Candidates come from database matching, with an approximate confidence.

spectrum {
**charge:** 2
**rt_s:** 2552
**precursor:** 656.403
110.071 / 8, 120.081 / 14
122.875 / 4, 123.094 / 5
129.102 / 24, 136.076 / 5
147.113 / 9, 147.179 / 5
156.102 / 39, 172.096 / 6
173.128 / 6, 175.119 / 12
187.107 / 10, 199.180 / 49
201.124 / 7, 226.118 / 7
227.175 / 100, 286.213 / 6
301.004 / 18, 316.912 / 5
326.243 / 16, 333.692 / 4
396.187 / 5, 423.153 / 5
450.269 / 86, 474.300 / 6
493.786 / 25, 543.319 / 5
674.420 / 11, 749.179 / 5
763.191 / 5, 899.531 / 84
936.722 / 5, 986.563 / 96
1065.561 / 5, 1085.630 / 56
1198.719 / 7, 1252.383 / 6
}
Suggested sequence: ILVSPQK[Lactyl]VTVR - 0.85 or none of these - 0.15
Modified residues: lactylation on K7
Calculated mass: 1310.7922 Da
Backbone bonds with an ion: 7 of 10
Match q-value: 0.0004
From protein: 2-amino-3-ketobutyrate coenzyme A ligase, mitochondrial (LOC113209967, A0A6J1SRL5)
Protein positions: 51-61
Precursor neutral mass: 1310.791 Da
Order not fixed by the main ion series: P5-Q6, V8-V10
Assigned peaks: y1 (175.119) | y4 (474.300) | y5 (674.420) | y7 (899.531) | y7++ (450.269) | y8 (986.563) | y8++ (493.786) | y9 (1085.630) | y9++ (543.319) | y10 (1198.719) | b2 (227.175) | b3 (326.243) | a2 (199.180) | int(VT-CO) (173.128) | int(VS) (187.107) | int(VT) (201.124) | int(PQ) (226.118)

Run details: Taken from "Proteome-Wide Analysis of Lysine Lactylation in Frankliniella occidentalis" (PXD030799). Species of origin: Frankliniella sp. BIOUG14947-G11. Experimental condition: material: whole insect; extract: anti-lactyllysine immunoaffinity enrichment. Proteins were subjected to digestion with trypsin. Fragmentation by HCD; spectra measured on Q Exactive HF.